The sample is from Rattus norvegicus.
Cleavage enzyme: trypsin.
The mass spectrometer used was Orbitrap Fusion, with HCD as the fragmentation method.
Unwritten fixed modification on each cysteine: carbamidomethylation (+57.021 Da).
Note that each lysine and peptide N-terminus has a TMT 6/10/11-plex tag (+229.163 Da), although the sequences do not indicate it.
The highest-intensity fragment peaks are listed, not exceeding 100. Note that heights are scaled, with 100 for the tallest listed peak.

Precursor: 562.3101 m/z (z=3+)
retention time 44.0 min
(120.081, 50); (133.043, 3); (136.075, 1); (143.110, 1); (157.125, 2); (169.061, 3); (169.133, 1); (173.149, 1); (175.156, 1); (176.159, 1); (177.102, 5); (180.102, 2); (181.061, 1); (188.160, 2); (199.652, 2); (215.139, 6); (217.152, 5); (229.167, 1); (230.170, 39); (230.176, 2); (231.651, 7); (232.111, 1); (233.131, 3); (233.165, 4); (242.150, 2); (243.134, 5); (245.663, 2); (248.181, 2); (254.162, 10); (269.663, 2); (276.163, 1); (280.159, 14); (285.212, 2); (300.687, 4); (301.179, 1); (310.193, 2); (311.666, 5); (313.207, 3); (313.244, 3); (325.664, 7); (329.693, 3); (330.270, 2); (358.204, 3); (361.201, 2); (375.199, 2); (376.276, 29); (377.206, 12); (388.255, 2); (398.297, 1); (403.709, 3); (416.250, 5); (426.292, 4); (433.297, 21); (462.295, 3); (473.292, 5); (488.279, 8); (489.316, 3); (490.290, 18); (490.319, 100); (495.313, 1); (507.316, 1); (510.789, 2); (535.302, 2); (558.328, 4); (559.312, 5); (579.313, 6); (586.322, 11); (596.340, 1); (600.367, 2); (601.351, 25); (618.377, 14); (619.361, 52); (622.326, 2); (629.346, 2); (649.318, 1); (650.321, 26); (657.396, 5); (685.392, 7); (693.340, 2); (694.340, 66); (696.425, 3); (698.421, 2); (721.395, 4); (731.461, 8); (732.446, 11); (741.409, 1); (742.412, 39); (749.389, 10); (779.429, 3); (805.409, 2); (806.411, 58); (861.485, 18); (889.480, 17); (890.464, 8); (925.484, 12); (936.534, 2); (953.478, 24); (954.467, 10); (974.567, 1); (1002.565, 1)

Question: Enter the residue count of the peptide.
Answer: Residues: 9.

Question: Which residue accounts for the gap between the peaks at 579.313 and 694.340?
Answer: The residue mass of aspartate (D) is 115.027, which matches the gap of 115.027.

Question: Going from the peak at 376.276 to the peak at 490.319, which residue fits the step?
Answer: gap=114.043; residue=asparagine (N); residue mass=114.043

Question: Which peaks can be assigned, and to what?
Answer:
mz,ion
376.28,y1
490.32,y2
245.66,y2^2
618.38,y3
731.46,y4
416.25,b1
579.31,b2
694.34,b3
954.47,b5
473.29,y2-NH3
600.37,y3-H2O
601.35,y3-NH3
301.18,y3-NH3^2
890.46,b5-CH4SO
388.26,a1
136.08,imm(Y)
230.17,intact tag

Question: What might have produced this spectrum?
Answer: WYDLM[+15.9949]IQNK
Posterior probability: 99%
Other candidates: none in contention